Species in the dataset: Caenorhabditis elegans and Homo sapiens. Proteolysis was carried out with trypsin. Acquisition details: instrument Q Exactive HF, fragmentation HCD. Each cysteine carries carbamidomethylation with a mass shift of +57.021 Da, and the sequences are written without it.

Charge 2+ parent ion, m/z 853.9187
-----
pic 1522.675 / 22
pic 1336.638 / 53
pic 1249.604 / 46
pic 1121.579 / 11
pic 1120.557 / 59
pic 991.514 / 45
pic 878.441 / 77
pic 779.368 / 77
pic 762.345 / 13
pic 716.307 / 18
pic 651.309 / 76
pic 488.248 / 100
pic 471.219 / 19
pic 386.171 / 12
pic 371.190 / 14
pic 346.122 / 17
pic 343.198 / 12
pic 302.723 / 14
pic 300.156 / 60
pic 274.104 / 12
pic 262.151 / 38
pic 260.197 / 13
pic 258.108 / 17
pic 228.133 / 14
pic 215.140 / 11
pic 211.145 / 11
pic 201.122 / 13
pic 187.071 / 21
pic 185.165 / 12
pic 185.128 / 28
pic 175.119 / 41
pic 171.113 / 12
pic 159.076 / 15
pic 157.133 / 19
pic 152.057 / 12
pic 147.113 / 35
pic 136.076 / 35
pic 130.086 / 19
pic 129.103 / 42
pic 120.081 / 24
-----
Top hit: LADASEELVQYPESR (firm)
Mods: none; Molecular formula: C73H115N19O28; Theoretical neutral mass: 1705.8159 Da; Error: +4.1 ppm; From protein: Putative syntaxin-4 (syx-4, P91409); Residues: 87-101
Assignments:
immonium Y	136.076
a2	157.133
int AS	159.076
y1	175.119
b2	185.128
int AD	187.071
int VQ	228.133
int ADA	258.108
y2	262.151
int DAS	274.104
b3	300.156
a4	343.198
int SEE	346.122
b4	371.190
y4-NH3	471.219
y4	488.248
y5	651.309
b7	716.307
y6-NH3	762.345
y6	779.368
y7	878.441
y8	991.514
y9	1120.557
y10	1249.604
y11	1336.638
y13	1522.675